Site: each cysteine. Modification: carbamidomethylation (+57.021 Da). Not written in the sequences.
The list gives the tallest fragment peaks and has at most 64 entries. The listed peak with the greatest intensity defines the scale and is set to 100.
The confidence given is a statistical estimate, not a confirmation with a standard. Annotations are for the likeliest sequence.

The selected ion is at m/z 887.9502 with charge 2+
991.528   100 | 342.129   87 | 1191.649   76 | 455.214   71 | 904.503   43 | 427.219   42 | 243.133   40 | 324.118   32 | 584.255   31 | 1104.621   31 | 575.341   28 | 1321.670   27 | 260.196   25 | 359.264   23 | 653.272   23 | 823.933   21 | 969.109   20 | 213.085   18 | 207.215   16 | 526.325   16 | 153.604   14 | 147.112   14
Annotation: 147.11 [y1], 213.09 [b2], 243.13 [EL internal], 260.20 [y2], 324.12 [b3-H2O], 342.13 [b3], 359.26 [y3], 427.22 [a4], 455.21 [b4], 575.34 [y5], 584.26 [b5], 653.27 [b6-H2O], 823.93 [y15-NH3²⁺], 904.50 [y8], 991.53 [y9], 1104.62 [y10], 1191.65 [y11]
Leading candidate: [Gln->pyro-Glu]-QTELESLSSELSEVLK
Posterior probability: 0.99
Modified residues: cyclisation to pyroglutamate on the N-terminus
Elemental formula: C76H127N17O31
Theoretical neutral mass: 1773.8884 Da
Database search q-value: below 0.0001
Source protein: Golgin subfamily A member 4 (GOLGA4, Q13439)
Protein positions: 683-698
Protein's organism: Homo sapiens
Precursor neutral mass: 1773.886 Da

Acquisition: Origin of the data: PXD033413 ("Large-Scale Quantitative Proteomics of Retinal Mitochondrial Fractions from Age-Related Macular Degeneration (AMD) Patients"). Organism(s): Homo sapiens. The digestion used trypsin. Source instrument: Orbitrap Fusion Lumos.